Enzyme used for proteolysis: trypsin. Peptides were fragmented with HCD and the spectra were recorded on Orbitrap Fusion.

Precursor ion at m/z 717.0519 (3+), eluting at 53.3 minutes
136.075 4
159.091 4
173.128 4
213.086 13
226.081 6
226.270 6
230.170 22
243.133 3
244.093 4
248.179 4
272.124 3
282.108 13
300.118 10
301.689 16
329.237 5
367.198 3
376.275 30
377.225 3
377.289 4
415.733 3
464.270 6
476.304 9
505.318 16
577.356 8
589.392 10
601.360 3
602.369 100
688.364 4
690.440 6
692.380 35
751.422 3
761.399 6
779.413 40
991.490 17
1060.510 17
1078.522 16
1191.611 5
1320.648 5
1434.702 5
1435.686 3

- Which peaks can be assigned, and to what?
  [(376.28, "y1 +K(+229.16)"), (505.32, "y2 +E"), (602.37, "y3 +P"), (301.69, "y3^2+"), (464.27, "b2 +(+229.16)-FS"), (577.36, "b3 +I"), (692.38, "b4 +D"), (779.41, "b5 +S"), (991.49, "b7 +PD"), (1078.52, "b8 +S"), (1191.61, "b9 +L"), (1320.65, "b10 +E"), (1434.70, "b11 +N"), (761.40, "b5-H2O"), (1060.51, "b8-H2O"), (751.42, "a5"), (213.09, "internal-PD"), (226.08, "internal-EN-H2O"), (243.13, "internal-LE"), (244.09, "internal-EN"), (282.11, "internal-DSP-H2O"), (300.12, "internal-DSP"), (230.17, "tag ion")]

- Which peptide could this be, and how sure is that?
  (+229.16)-FSIDSPDSLENIPEK(+229.16)
ID confidence: secure

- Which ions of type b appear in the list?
  b2, b3, b4, b5, b7, b8, b9, b10 and b11.

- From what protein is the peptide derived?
  Transforming protein RhoA (RHOA, P61586), residues 84 to 98 (other genes whose proteins hold it: 1).